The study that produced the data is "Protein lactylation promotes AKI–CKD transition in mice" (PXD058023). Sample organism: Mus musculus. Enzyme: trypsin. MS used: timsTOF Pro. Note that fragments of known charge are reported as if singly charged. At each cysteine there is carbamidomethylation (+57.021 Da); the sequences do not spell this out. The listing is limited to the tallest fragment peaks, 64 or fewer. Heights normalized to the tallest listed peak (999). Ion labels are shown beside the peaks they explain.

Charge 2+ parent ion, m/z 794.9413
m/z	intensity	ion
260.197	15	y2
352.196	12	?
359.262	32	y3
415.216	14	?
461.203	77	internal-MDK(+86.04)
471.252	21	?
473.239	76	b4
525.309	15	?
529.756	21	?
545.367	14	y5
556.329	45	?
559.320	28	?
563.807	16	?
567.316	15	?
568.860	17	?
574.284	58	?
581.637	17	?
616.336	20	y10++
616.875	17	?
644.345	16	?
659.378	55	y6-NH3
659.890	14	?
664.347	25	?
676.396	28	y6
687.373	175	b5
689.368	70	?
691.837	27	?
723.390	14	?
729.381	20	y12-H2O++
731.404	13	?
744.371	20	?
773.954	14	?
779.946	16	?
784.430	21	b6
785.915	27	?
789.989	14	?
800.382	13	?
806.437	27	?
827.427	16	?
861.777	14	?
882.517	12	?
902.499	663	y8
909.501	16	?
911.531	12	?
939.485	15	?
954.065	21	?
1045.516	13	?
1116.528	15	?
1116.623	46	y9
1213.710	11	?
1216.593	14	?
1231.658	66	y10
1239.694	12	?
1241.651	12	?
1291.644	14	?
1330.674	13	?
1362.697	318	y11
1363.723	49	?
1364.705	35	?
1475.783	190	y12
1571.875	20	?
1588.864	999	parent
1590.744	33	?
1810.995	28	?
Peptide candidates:
#1 ILMDK(+86.04)PEMSVVLK [0.90]
Monoisotopic mass: 1587.8616 Da
Error: +4.1 ppm
Cleavages seen: 10 of 12
Species: Mus musculus
Observed mass: 1587.868 Da
Stretches of unproven order: S9-V10, L12-K13